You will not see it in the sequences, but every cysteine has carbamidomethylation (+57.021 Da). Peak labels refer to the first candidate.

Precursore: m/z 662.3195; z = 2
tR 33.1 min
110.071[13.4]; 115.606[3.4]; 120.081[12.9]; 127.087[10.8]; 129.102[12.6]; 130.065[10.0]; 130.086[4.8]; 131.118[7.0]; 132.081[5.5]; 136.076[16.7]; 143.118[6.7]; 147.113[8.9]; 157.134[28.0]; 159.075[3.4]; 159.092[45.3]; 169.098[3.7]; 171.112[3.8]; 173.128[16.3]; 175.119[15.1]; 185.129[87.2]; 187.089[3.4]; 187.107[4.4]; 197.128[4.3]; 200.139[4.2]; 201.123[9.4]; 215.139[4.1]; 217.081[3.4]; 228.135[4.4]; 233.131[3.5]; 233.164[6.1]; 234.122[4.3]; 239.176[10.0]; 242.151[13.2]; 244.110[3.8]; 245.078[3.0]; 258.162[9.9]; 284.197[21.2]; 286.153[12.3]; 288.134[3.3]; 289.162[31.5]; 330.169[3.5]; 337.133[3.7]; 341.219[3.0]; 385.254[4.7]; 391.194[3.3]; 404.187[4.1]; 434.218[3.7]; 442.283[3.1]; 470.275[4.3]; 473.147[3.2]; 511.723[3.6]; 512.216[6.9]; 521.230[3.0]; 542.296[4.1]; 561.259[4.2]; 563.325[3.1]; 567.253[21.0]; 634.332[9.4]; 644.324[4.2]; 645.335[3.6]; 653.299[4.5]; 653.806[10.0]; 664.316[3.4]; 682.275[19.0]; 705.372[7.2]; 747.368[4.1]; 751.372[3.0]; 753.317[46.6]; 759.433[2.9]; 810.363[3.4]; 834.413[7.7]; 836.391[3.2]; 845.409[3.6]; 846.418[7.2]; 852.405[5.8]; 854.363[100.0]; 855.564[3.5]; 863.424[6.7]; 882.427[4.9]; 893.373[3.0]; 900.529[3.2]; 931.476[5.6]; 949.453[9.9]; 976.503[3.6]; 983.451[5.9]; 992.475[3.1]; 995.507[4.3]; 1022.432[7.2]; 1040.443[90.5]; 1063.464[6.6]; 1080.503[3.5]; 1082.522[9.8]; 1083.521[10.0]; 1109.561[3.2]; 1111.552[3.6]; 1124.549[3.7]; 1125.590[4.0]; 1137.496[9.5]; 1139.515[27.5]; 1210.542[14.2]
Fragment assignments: y1 = 175.119, y2 = 289.162, y3 = 404.187, y4 = 567.253, y5 = 682.275, y6 = 753.317, y7 = 854.363, y8 = 1040.443, y9 = 1139.515, y10 = 1210.542, b2 = 185.129, b3 = 284.197, b4 = 470.275, y8-H2O = 1022.432, y8-H2O^2 = 511.723, y8-NH3^2 = 512.216, y9-H2O^2 = 561.259, a2 = 157.134, a4 = 442.283, precursor-NH3^2 = 653.806, int. AV-CO = 143.118, int. AV = 171.112, int. VW-CO = 258.162, int. VW = 286.153, int. WT = 288.134, Y immonium = 136.076, W immonium = 159.092
Top candidate: IAVWTADYDNR
Confidence in the match: high, 99%
Mass error: -0.8 ppm
Explained intensity: 61%
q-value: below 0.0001
Neutral mass: 1322.624 Da

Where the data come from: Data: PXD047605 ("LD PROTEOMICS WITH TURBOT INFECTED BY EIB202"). The sample was prepared from Scophthalmus maximus. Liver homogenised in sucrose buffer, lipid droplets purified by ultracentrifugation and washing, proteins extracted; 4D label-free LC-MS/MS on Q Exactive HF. Proteins were cut into peptides with trypsin. Spectra from Q Exactive HF, fragmentation method HCD.